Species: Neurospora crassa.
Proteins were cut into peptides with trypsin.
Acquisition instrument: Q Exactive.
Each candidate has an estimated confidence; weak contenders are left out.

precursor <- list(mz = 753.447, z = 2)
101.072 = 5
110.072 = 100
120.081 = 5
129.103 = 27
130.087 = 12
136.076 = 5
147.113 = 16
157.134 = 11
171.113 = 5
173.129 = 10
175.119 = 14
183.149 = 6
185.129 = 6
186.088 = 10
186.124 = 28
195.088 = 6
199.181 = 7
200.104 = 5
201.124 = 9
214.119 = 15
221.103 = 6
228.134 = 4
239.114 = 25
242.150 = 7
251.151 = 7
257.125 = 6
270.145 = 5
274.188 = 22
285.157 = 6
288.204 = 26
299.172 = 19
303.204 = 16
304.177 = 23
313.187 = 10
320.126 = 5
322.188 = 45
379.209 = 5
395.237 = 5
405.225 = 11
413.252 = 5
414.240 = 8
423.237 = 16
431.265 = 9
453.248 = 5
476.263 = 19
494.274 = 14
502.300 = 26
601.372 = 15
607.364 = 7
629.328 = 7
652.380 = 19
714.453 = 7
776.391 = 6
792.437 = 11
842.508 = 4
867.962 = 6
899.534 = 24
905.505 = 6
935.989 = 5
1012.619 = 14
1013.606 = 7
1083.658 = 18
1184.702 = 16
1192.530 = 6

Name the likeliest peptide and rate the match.
  ALHTALGQIVAQGVK: 99%

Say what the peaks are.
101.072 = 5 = Q immonium
110.072 = 100 = H immonium
120.081 = 5 = ?
129.103 = 27 = y1-H2O+
130.087 = 12 = y1-NH3+
136.076 = 5 = ?
147.113 = 16 = y1+
157.134 = 11 = a2+
171.113 = 5 = LG internal
173.129 = 10 = ?
175.119 = 14 = ?
183.149 = 6 = ?
185.129 = 6 = b2+
186.088 = 10 = GQ internal
186.124 = 28 = ?
195.088 = 6 = ?
199.181 = 7 = ?
200.104 = 5 = AQ internal
201.124 = 9 = ?
214.119 = 15 = ?
221.103 = 6 = HT-H2O internal
228.134 = 4 = ?
239.114 = 25 = HT internal
242.150 = 7 = QI internal
251.151 = 7 = LH internal
257.125 = 6 = AQG internal
270.145 = 5 = ?
274.188 = 22 = ?
285.157 = 6 = QGV internal
288.204 = 26 = ?
299.172 = 19 = LGQ internal
303.204 = 16 = y3+
304.177 = 23 = b3-H2O+
313.187 = 10 = ?
320.126 = 5 = ?
322.188 = 45 = b3+
379.209 = 5 = ?
395.237 = 5 = ?
405.225 = 11 = b4-H2O+
413.252 = 5 = y4-H2O+
414.240 = 8 = y4-NH3+
423.237 = 16 = b4+
431.265 = 9 = y4+
453.248 = 5 = ?
476.263 = 19 = b5-H2O+
494.274 = 14 = b5+
502.300 = 26 = y5+
601.372 = 15 = y6+
607.364 = 7 = b6+
629.328 = 7 = ?
652.380 = 19 = y13-H2O++
714.453 = 7 = y7+
776.391 = 6 = ?
792.437 = 11 = b8+
842.508 = 4 = y8+
867.962 = 6 = ?
899.534 = 24 = y9+
905.505 = 6 = ?
935.989 = 5 = ?
1012.619 = 14 = y10+
1013.606 = 7 = ?
1083.658 = 18 = y11+
1184.702 = 16 = y12+
1192.530 = 6 = ?

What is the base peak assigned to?
It is H immonium at m/z 110.072: the immonium ion of histidine.

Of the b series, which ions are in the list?
b2, b3, b4, b5, b6 and b8.